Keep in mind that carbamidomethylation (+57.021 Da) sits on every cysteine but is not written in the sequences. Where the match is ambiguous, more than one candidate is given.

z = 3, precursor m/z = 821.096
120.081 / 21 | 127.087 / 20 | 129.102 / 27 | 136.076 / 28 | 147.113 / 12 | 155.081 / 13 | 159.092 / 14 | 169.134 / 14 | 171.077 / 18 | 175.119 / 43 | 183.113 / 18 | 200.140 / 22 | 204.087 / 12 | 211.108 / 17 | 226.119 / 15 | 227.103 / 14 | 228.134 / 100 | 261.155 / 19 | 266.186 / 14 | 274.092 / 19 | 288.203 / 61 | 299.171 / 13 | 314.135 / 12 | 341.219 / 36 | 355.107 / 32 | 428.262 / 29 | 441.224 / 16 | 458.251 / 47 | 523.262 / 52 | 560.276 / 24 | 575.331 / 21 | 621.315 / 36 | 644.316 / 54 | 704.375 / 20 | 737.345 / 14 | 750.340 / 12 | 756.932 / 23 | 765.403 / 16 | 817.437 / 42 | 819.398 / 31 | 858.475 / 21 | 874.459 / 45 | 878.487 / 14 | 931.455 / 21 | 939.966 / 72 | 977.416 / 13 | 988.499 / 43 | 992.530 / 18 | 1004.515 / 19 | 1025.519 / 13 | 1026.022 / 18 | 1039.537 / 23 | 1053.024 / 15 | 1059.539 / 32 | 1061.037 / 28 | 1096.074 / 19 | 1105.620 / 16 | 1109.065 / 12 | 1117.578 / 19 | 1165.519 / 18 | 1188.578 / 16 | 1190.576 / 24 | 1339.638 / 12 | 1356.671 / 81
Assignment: INLAK(carb)PRPGDPAEANGPVYPWR, 0.90
Modified residues: carbamylation on K5 | Formula: C111H169N33O31 | Calculated monoisotopic mass: 2460.2662 Da | Organism: Homo sapiens | Measured neutral mass: 2460.266 Da | Order not shown by the fragments: I1-N2, P6-D10, P11-A12, P17-V18, P20-W21
Marked peaks: 228.134 -> b2; 1356.671 -> y12; 939.966 -> y17(2+); 523.262 -> int. PRPGD; 458.251 -> y3; 874.459 -> y7; 175.119 -> y1; 988.499 -> y8; 817.437 -> y6; 621.315 -> y4; 341.219 -> b3; 1059.539 -> y9; 136.076 -> imm. Y; 1061.037 -> y19(2+); 200.140 -> a2; 931.455 -> y17-NH3(2+); 127.087 -> int. PG-CO; 1117.578 -> y20(2+); 1026.022 -> y18(2+)+i; 211.108 -> b2-NH3; 441.224 -> y3-NH3; 1105.620 -> b10; 1188.578 -> y10; 159.092 -> imm. W; 299.171 -> int. NLA; 155.081 -> int. PG; 1025.519 -> y18(2+); 1339.638 -> y12-NH3; 1109.065 -> y20-NH3(2+)

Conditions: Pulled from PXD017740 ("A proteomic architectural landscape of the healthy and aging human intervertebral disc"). The specimen is from Homo sapiens. Conditions of this sample: material: intervertebral disc; extract: 4M guanidine hydrochloride extract, tryptic peptides; fraction: high pH reversed-phase fraction 2. The protein sample was treated with trypsin for digestion. Recorded with HCD fragmentation (instrument: Orbitrap Fusion Lumos).